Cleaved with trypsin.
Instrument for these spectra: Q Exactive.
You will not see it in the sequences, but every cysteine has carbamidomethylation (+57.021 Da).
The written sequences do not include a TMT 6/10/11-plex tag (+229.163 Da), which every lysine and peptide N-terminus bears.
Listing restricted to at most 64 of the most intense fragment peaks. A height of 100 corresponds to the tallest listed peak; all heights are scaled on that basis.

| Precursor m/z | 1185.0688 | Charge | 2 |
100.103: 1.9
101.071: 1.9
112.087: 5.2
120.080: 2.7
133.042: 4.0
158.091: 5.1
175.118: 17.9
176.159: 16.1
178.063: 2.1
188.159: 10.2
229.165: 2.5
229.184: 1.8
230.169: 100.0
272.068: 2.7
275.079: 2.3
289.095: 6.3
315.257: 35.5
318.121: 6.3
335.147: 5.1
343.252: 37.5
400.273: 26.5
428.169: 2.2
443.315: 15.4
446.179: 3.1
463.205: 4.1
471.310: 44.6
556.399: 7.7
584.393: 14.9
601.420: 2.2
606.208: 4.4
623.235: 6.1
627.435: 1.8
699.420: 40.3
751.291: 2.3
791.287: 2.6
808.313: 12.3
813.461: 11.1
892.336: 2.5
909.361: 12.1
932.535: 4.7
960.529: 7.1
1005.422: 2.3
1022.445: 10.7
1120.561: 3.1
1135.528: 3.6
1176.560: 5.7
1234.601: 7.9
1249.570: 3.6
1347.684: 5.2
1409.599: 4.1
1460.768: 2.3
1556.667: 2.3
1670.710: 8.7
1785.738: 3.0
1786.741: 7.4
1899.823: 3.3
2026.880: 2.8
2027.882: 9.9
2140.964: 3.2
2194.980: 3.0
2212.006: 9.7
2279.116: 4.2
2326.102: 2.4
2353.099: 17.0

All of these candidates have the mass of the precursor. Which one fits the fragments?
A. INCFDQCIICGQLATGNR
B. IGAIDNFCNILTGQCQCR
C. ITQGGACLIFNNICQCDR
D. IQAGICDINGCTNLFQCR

B, i.e. IGAIDNFCNILTGQCQCR.

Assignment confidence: confident, 99%
Fragment assignments:
ion	m/z
whole tag	230.169
b3	471.310
b5	699.420
b1	343.252
a1	315.257
b2	400.273
y1	175.118
a3	443.315
b4	584.393
y6	808.313
y7	909.361
b6	813.461
y8	1022.445
y13	1670.710
b9	1234.601
a4	556.399
b7	960.529
int(QC)	289.095
y2-NH3	318.121
y4	623.235
precursor-NH3^2	1176.560
b10	1347.684
imm. R-NH3	112.087
y1-NH3	158.091
y2	335.147
a7	932.535
y4-NH3	606.208
y11	1409.599
y3	463.205
imm. C(cam)	133.042
y10	1249.570
y9	1135.528
b8	1120.561
y3-NH3	446.179
y14	1785.738
y17	2026.880
imm. F	120.080
y6-NH3	791.287
y7-NH3	892.336
b11	1460.768
int(CN)	275.079
y8-NH3	1005.422
y12	1556.667
y5	751.291
imm. Q	101.071